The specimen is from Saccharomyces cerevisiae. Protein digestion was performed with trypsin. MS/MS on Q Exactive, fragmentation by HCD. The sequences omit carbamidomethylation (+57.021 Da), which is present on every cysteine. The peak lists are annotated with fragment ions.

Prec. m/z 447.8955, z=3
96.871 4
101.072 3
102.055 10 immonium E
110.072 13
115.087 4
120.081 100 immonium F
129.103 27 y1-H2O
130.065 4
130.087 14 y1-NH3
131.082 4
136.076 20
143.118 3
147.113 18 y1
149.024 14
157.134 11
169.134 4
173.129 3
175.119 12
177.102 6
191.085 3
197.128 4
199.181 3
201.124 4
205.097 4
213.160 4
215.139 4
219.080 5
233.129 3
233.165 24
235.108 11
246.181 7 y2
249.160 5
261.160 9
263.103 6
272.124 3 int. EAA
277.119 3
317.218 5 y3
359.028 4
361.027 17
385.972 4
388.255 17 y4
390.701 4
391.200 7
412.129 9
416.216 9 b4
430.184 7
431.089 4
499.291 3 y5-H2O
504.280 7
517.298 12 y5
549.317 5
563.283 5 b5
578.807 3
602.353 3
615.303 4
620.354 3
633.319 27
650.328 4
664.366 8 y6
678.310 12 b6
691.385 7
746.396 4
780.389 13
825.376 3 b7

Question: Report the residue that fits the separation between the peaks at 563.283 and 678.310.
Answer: The residue matching the gap of 115.027 is aspartate (D), residue mass 115.027.

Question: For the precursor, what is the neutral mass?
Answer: A neutral mass of 1340.665 Da follows from (m/z − 1.00728) × 3.

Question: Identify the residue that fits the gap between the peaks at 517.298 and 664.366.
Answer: Subtraction gives 147.068, which matches the residue mass of phenylalanine (F) (147.068).

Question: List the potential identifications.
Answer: KTGEFDFEAAVK - 99%

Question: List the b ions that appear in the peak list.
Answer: b4, b5, b6 and b7.

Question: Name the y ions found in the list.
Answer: y1, y2, y3, y4, y5 and y6.

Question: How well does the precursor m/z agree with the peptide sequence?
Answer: Computed m/z 447.8944, giving +2.6 ppm error.